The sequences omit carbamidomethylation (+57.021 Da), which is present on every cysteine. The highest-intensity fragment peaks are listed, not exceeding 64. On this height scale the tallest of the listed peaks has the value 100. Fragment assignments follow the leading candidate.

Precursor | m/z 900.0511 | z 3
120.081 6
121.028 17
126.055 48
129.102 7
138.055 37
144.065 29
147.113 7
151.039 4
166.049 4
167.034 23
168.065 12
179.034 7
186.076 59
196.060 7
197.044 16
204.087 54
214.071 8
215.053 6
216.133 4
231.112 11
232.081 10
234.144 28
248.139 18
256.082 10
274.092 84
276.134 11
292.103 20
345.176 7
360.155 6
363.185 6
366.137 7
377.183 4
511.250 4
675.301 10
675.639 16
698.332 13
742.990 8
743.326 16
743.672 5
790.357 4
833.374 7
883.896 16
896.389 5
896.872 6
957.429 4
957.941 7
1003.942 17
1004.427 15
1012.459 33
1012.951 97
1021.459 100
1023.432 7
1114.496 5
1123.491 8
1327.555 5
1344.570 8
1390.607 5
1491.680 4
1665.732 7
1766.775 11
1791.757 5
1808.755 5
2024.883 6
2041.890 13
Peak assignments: 147.113 [y1 +K]; 234.144 [y2 +S]; 363.185 [y3 +E]; 698.332 [y6 +STF]; 1390.607 [y12]; 1491.680 [y13 +T]; 1665.732 [y15 +SS]; 833.374 [y15 2+]; 1766.775 [y16 +T]; 883.896 [y16 2+]; 957.429 [y17 2+ +F]; 276.134 [b2 +QF]; 377.183 [b3 +T]; 1344.570 [b12]; 1808.755 [b16]; 129.102 [y1-H2O]; 216.133 [y2-H2O]; 345.176 [y3-H2O]; 1123.491 [y10-NH3]; 360.155 [b3-NH3]; 1327.555 [b12-NH3]; 1791.757 [b16-NH3]; 896.389 [b16-NH3 2+]; 248.139 [a2]; 138.055 [HexNAc fragment]; 144.065 [HexNAc fragment]; 168.065 [HexNAc-2H2O]; 186.076 [HexNAc-H2O]; 204.087 [HexNAc]; 274.092 [NeuAc-H2O]; 292.103 [NeuAc]; 366.137 [HexHexNAc]; 1021.459 [Y0 2+]; 2041.890 [Y0]; 120.081 [imm(F)]
ID: QFTSSTSYNRGDSTFESK with O-linked sugar of composition HexNAc1Hex1NeuAc1 (+656.228 Da); the site is not settled, probability 90%

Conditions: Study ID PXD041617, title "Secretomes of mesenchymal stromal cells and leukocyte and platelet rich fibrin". Derived from Homo sapiens. The study compares the secreted proteome of human bone marrow mesenchymal stromal cells with that of leukocyte- and platelet-rich fibrin, an established growth-factor therapy, in the context of wound healing and regeneration. Conditioned media from three donors per group were analysed by label-free quantitative proteomics, with an additional pooled sample per group. Sample details: material: L-PRF conditioned medium; extract: conditioned medium, 3 kDa ultrafiltration. Digestion of the proteins employed trypsin. Run on LTQ Orbitrap Elite, fragmented with HCD.